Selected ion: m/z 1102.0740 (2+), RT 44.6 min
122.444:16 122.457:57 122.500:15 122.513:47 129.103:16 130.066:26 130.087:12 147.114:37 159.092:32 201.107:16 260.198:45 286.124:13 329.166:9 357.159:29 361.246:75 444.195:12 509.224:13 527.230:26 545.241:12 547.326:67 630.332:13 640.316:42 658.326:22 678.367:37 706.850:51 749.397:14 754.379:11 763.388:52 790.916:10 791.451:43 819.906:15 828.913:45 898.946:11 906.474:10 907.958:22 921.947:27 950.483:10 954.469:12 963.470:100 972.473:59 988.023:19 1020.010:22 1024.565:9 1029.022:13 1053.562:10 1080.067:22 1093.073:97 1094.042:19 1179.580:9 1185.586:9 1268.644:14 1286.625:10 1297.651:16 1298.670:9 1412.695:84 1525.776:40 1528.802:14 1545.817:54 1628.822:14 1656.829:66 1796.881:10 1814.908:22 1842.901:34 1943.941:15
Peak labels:
y1-H2O	129.103
y1-NH3	130.087
y1	147.114
Imm-W	159.092
a2	201.107
y2	260.198
b3	286.124
a4	329.166
b4	357.159
y3	361.246
b5	444.195
b6-H2O	527.230
b6	545.241
y4	547.326
a7	630.332
b7-H2O	640.316
b7	658.326
y5	678.367
b14^2+	706.850
b15-H2O^2+	754.379
b15^2+	763.388
y6	791.451
b16-H2O^2+	819.906
b16^2+	828.913
y7	906.474
b17^2+	921.947
b18-H2O^2+	963.470
b18^2+	972.473
y18^2+	988.023
b19-H2O^2+	1020.010
b10	1024.565
b19^2+	1029.022
precursor-H2O^2+	1093.073
y10	1179.580
b13	1297.651
b14	1412.695
b15	1525.776
y13-NH3	1528.802
y13	1545.817
a16	1628.822
b16	1656.829
a17	1814.908
b17	1842.901
b18	1943.941
Candidate peptides:
- PMGASTIPLRGSEDIMWTIK: 99%
PTMs: none
Molecular formula: C97H159N25O29S2
Theoretical neutral mass: 2202.1177 Da
Mass error: +7.1 ppm
Explained intensity: 80%
Bonds covered: 14 of 19
Protein match: Dissimilatory adenylylsulfate reductase beta subunit (SAMN02745219_03057, A0A1M6L4Y0)
Precursor neutral mass: 2202.133 Da
Stretches of unproven order: P1-M2, P8-R10, G11-E13

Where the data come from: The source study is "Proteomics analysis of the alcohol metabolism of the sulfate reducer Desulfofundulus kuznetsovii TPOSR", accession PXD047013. Sample from Desulfofundulus sp. TPOSR. Conditions of this sample: strain: TPOSR (DSM 110707); genome: GCF_011393055.1; material: cells; treatment: lactate (20 mM) as electron donor; time: mid-exponential phase. The protein sample was treated with trypsin for digestion. Instrument used: Orbitrap Exploris 480. Fragmentation used: HCD.